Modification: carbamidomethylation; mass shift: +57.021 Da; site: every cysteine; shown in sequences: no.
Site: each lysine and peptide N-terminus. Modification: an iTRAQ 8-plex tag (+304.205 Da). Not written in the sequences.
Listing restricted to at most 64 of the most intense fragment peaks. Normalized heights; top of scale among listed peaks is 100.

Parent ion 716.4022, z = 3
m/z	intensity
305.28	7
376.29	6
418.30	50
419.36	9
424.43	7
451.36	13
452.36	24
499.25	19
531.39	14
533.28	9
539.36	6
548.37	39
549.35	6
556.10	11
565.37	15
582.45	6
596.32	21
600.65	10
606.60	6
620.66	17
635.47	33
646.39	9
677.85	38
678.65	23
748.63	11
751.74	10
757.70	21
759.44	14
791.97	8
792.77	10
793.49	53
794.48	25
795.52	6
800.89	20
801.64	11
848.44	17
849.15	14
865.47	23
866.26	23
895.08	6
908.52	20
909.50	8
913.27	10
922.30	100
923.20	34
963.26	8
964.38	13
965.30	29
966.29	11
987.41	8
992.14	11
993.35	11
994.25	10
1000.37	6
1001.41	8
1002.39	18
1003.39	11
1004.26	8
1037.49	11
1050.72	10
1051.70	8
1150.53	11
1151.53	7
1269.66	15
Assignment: FLKLEDFLDNER (confident, 99%)
Mods: only the fixed ones
Precursor mass error: -1.7 ppm
Intensity explained: 46%
From protein: Serine/threonine-protein kinase N1 (Pkn1, Q63433)
Residues: 449-460
Precursor neutral mass: 2146.185 Da
Order not fixed by the main ion series: none
Explained peaks: y3 418.30, y3 M+1 419.36, a1 424.43, b1 452.36, y4 533.28, b4++ 556.10, b2 565.37, b5++ 620.66, y5 646.39, b6++ 677.85, b7++ 751.74, y10++ 791.97, y6 793.49, y6 M+1 794.48, y11++ 848.44, b9++ 865.47, y7 908.52, y7 M+1 909.50, b10++ 922.30, b11++ 987.41, y8 1037.49, y9 1150.53, y9 M+1 1151.53

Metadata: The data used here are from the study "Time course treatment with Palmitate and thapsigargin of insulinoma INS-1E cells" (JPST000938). Taxon: Rattus rattus. Sample conditions: material: INS-1E insulinoma cells; strain: INS-1E. The protein sample was treated with trypsin for digestion. The mass spectrometer used was LTQ Orbitrap Velos, with CID as the fragmentation method. Fragments were measured at unit resolution, so match them within 0.5 m/z.